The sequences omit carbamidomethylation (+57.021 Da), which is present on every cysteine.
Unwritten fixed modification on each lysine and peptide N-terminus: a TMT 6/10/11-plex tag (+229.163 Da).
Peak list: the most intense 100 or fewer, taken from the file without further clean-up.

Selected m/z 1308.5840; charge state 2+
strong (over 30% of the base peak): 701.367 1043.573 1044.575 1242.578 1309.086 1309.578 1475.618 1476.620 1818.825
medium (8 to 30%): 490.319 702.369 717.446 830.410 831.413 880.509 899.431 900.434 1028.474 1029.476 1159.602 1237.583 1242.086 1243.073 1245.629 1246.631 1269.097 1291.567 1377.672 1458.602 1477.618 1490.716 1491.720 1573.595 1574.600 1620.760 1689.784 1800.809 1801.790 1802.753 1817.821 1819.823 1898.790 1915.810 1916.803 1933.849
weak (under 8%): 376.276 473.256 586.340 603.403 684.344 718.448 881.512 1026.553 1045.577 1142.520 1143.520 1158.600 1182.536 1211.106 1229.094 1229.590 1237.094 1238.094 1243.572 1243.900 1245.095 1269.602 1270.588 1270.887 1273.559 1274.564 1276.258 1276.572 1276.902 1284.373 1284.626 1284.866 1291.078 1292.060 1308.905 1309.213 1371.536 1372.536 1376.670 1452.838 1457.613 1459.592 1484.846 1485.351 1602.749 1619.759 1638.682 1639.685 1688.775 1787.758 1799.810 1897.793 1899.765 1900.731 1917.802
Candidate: ENLDES(ph)ENMSDYYNINK (prob. 99%)
Molecular formula: C102[13C]8H169N24[15N]2O43PS | Source protein: Cleavage and polyadenylation specificity factor subunit 2 (PF3D7_0819000, Q8IB25) | Precursor neutral mass: 2615.153 Da | Order not shown by the fragments: E1-N2
Fragment matches:
b4 701.367
y6 1043.573
y6 isotope 1044.575
b11-98 isotope 1476.620
b11-98 1475.618
b4 isotope 702.369
y13-98 1817.821
y10 isotope 1491.720
b5 830.410
b11 isotope 1574.600
y13 isotope 1916.803
b7-98 1028.474
b11 1573.595
b6-98 899.431
y4 717.446
y8 1245.629
y2 490.319
y8 isotope 1246.631
y10 1490.716
y5 880.509
b7-98 isotope 1029.476
y9 isotope 1377.672
b5 isotope 831.413
b6-98 isotope 900.434
y13 1915.810
b11-98 2nd isotope 1477.618
y7 isotope 1159.602
y4 isotope 718.448
y5 isotope 881.512
y9 1376.670
b12-98 isotope 1639.685
b8-98 1142.520
b3 586.340
y11 1619.759
y3 603.403
y12-98 1688.775
y7 1158.600
y13-18 1897.793
y6-17 1026.553
b2 473.256
y6 2nd isotope 1045.577
b8-98 isotope 1143.520
b9-98 1273.559
y13 2nd isotope 1917.802
b9 1371.536
y1 376.276
b12-98 1638.682
b9 isotope 1372.536
b9-98 isotope 1274.564
b4-17 684.344

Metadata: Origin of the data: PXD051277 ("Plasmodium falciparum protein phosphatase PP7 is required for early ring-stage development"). The sample derives from Plasmodium falciparum 3D7. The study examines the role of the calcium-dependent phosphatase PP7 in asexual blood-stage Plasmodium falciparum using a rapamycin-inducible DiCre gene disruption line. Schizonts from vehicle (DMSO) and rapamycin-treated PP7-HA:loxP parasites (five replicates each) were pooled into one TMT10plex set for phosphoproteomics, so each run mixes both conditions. The sample: strain: 3D7 DiCre PP7-HA:loxP; material: schizonts (saponin-lysed parasite pellet); medium: RPMI 1640 with Albumax II in human erythrocytes; extract: SMOAC phosphopeptide enrichment, basic reversed-phase fractionation; tmt channels: vehicle (DMSO) vs rapamycin-induced PP7 disruption, 5 each; fraction: fraction 4. Enzymatic digestion was performed using trypsin. Fragment spectra were generated by CID and measured on Orbitrap Eclipse.